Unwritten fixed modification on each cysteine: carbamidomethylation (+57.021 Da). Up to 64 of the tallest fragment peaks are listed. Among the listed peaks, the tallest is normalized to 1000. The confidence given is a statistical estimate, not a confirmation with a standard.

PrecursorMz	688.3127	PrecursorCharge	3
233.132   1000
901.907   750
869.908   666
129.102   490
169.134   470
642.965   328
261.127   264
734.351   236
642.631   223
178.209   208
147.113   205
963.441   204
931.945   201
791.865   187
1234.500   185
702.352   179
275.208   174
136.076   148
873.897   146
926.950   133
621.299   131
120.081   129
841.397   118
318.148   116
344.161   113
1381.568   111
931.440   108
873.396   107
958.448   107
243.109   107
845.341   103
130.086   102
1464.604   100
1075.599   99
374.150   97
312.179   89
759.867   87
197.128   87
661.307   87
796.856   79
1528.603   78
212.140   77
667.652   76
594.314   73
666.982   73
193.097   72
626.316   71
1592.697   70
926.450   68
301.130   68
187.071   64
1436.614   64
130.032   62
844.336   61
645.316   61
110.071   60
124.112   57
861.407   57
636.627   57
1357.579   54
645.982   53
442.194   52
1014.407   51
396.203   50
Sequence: M[+15.9949]LGYDSEFRYSEFM[+15.9949]KK [99%]
PTMs: oxidation on M1 and oxidation on M14 | Molecular formula: C92H135N21O29S2 | Cleavages seen: 8 of 15 | Neutral mass: 2061.916 Da | Order taken from the database: S6-E7, F8-M14
Peak identities: {"Imm-F": 120.081, "y1-H2O": 129.102, "y1-NH3": 130.086, "Imm-Y": 136.076, "y1": 147.113, "b2-CH4SO": 197.128, "a2": 233.132, "b2": 261.127, "y2": 275.208, "b3": 318.148, "y9-CH4SO^2": 594.314, "y9^2": 626.316, "prec-CH4SO^3": 666.982, "y11-CH4SO^2": 702.352, "y11^2": 734.351, "y12-CH4SO^2": 759.867, "y12^2": 791.865, "y13-CH4SO^2": 841.397, "y14-CH4SO^2": 869.908, "y13^2": 873.396, "y13^2 iso1": 873.897, "y14^2": 901.907, "y15-CH4SO^2": 926.450, "y15-CH4SO^2 iso1": 926.950, "y15^2": 958.448}

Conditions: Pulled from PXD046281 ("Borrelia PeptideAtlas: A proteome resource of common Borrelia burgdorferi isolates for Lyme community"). Material from Borreliella burgdorferi was analysed. Sample conditions: run type: fraction series; strain: B31-5A4; extract: total proteome, high pH reversed-phase fractionation; fraction: fraction 7.